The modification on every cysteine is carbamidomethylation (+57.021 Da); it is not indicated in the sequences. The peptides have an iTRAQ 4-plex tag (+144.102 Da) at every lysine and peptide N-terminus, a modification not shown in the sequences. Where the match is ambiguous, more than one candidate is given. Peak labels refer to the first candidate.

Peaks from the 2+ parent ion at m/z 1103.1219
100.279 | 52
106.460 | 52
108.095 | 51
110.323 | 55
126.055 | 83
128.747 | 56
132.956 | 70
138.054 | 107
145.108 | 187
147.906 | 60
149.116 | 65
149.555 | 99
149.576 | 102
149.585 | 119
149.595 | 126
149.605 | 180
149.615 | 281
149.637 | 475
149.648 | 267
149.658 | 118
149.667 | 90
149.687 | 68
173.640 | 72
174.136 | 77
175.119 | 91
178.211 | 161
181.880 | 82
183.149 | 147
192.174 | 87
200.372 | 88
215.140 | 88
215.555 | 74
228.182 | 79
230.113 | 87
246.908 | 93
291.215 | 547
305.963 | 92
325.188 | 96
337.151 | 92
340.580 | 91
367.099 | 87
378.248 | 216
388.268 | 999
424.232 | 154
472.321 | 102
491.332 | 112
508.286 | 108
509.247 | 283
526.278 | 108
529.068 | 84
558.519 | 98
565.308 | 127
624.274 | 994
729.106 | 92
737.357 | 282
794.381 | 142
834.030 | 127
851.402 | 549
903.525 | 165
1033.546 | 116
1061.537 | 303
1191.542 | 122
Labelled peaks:
291.215 y1
388.268 y2
509.247 b4
624.274 b5
737.357 b6
794.381 b7
851.402 b8
1061.537 b10
174.136 a1
424.232 a3
1033.546 a10
215.140 int IT
230.113 int TQ
325.188 int LGGP
145.108 intact tag
Rank 1: GSYGDLGGPIITTQVTIPK, probability 90%
Elemental formula: C94[13C]6H165N23[15N]2O30
Precursor error: -0.2 ppm
Explained intensity: 48%
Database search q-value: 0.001
Protein: Heterogeneous nuclear ribonucleoprotein K (Hnrnpk, P61979)
Observed mass: 2204.229 Da

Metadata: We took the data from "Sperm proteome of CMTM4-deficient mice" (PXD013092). organism=Mus musculus. The sample: material: sperm; itraq mix: Cmtm4 knockout and wild type. Protease: trypsin. The mass spectrometer used for acquisition was Q Exactive.